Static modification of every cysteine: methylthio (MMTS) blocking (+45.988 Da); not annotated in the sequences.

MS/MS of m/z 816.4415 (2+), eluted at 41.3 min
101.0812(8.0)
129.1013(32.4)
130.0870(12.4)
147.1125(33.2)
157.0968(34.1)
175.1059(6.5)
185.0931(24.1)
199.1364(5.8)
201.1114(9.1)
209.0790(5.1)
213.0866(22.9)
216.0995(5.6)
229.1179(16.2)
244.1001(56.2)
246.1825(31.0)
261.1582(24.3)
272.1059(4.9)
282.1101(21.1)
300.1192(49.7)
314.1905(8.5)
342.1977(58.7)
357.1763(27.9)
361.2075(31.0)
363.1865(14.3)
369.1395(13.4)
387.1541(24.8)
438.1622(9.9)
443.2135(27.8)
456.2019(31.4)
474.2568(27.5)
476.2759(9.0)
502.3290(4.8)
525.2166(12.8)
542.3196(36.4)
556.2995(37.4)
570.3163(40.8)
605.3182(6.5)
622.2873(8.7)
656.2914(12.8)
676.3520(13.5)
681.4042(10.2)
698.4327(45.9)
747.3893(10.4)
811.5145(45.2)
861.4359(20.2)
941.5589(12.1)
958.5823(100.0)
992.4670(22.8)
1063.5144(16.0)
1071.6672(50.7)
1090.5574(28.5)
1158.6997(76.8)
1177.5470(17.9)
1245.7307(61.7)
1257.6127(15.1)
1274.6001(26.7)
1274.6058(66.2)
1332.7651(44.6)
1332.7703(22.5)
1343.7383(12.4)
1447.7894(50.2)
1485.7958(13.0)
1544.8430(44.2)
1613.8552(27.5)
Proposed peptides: {"SPDSSSFIRPALNKL": "probable", "SPDSSSIFRPALNKL": "unlikely"}
Two adjacent residues could be the other way round.
Mods: none
Molecular formula: C72H118N20O23
Calculated monoisotopic mass: 1630.8679 Da
Protein match: Zona pellucida sperm-binding protein 3 (ZP3, A0AAD8CVB2)
Order taken from the database: F7-I8, R9-L15
Fragment assignments for the first candidate: 1158.6997 [y10], 1245.7307 [y11], 1071.6672 [y9], 1447.7894 [y13], 300.1192 [b3], 811.5145 [y7], 1332.7651 [y12], 1544.8430 [y14], 157.0968 [a2], 387.1541 [b4], 185.0931 [b2], 282.1101 [b3-H2O], 369.1395 [b4-H2O]

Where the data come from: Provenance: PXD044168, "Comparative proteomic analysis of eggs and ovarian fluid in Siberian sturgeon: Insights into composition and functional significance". Sample from Acipenser baerii. The sample was digested using trypsin. Instrument of acquisition: Orbitrap Exploris 480.